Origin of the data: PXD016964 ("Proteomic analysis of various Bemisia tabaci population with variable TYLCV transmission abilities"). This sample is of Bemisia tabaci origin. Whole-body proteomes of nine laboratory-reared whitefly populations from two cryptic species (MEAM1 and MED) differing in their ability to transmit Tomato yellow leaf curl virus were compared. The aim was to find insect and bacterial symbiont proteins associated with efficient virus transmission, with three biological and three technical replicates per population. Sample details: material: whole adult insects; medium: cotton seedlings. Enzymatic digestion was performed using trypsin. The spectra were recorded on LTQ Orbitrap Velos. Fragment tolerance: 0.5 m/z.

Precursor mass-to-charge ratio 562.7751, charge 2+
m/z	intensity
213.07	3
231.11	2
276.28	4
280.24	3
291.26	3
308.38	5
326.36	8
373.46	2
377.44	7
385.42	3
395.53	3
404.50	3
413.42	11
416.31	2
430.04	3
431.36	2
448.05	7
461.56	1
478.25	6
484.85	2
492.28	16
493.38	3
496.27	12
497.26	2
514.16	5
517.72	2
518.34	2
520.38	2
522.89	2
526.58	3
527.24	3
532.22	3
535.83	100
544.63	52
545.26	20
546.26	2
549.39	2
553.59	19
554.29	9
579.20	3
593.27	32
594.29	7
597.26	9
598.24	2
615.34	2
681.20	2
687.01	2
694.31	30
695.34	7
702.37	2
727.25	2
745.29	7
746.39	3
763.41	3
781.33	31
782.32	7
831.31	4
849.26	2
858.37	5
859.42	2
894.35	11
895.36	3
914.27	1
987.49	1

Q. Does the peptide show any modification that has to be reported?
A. No modification to report.

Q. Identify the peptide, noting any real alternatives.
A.
#1 ETLSTTDTTR (almost certain)

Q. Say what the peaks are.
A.
| m/z | ion |
|---|---|
| 276.28 | y2 |
| 492.28 | y4 |
| 593.27 | y5 |
| 694.31 | y6 |
| 781.33 | y7 |
| 894.35 | y8 |
| 231.11 | b2 |
| 532.22 | b5 |
| 763.41 | y7-H2O |
| 213.07 | b2-H2O |
| 514.16 | b5-H2O |
| 615.34 | b6-H2O |
| 831.31 | b8-H2O |
| 553.59 | prec-H2O²⁺ |
| 493.38 | y4+i |
| 594.29 | y5+i |
| 695.34 | y6+i |
| 782.32 | y7+i |
| 895.36 | y8+i |

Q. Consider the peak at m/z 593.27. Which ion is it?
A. Ion: y5. m/z: 593.27. Corresponds to the last 5 residues (TDTTR), charge 1+.